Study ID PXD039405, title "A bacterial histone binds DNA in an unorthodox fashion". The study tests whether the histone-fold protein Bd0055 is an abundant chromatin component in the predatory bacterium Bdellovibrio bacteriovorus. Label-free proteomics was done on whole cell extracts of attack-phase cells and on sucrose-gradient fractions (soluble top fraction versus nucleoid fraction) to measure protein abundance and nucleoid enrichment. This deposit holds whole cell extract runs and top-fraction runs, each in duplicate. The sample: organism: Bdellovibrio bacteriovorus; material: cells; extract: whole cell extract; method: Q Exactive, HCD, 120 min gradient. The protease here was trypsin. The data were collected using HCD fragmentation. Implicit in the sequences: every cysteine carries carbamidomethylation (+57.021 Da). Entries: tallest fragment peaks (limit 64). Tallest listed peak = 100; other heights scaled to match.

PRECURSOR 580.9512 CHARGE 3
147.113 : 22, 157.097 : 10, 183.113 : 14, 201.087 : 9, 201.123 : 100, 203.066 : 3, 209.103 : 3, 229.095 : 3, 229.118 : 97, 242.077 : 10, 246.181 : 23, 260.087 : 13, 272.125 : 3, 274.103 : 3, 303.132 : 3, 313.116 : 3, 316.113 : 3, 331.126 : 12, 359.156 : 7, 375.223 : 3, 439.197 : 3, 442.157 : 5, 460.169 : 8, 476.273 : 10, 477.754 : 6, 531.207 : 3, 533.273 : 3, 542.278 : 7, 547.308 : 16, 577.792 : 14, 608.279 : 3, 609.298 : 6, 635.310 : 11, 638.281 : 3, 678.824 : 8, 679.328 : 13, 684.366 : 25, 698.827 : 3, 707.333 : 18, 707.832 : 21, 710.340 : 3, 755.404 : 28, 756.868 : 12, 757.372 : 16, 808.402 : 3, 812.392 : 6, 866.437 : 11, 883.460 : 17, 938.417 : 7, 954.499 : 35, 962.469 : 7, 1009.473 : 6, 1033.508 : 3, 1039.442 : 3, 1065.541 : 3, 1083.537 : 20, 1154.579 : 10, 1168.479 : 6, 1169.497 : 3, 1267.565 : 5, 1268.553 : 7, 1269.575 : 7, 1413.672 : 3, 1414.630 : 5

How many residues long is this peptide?
Peptide length = 17 residues.

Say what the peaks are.
mz,ion
147.113,y1
246.181,y2
375.223,y3
476.273,y4
547.308,y5
684.366,y6
755.404,y7
883.460,y8
954.499,y9
477.754,y9++
1083.537,y10
542.278,y10++
1154.579,y11
577.792,y11++
635.310,y12++
678.824,y13++
1413.672,y14
707.333,y14++
756.868,y15++
229.118,b2
866.437,y8-NH3
1065.541,y10-H2O
533.273,y10-H2O++
201.123,a2
157.097,int VG
201.087,int AE
203.066,int SD
209.103,int AH
242.077,int GSD-H2O
260.087,int GSD
272.125,int AEA
274.103,int SDA
316.113,int DAE
331.126,int GSDA
359.156,int VGSD
679.328,y13++ M+1
707.832,y14++ M+1
757.372,y15++ M+1

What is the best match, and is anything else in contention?
VEVGSDAEAQAHATEVK (firm)

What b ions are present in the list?
b2.